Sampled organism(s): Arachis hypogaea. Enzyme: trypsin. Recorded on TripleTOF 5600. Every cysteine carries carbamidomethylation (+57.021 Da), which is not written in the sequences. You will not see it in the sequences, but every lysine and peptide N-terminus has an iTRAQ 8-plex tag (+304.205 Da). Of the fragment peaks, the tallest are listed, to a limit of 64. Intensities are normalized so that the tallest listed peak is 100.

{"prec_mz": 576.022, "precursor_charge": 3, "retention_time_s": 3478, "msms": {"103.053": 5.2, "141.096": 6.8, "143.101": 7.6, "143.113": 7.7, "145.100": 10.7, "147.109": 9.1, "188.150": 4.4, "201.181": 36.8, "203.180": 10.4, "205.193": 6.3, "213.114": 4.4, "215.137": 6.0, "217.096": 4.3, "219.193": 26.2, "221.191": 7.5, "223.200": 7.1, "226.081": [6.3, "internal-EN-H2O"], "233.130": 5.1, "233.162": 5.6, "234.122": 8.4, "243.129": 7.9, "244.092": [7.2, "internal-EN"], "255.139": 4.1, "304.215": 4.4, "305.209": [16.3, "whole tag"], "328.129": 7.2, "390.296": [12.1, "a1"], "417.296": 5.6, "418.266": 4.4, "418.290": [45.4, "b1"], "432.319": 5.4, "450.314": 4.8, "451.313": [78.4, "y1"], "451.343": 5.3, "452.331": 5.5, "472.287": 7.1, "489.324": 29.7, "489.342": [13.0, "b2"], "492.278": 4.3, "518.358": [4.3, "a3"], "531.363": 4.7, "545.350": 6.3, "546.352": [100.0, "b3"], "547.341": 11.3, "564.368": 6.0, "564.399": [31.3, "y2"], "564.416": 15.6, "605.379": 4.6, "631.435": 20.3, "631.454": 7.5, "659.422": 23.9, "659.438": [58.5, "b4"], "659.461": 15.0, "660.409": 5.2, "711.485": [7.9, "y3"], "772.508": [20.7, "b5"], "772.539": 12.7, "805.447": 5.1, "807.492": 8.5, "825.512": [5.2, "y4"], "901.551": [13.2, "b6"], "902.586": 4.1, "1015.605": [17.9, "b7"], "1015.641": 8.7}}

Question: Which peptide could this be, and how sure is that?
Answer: LAGLLENFIK
Conf.: confident, 99%

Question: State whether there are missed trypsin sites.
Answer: Missed cleavages: none.

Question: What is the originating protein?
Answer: Methionyl-tRNA formyltransferase (Ahy_B05g074422, A0A444YZ54), residues 47 to 56; the same sequence is also encoded elsewhere (other genes: 1).

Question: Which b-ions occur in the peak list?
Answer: b1, b2, b3, b4, b5, b6 and b7.

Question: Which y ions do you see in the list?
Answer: y1, y2, y3 and y4.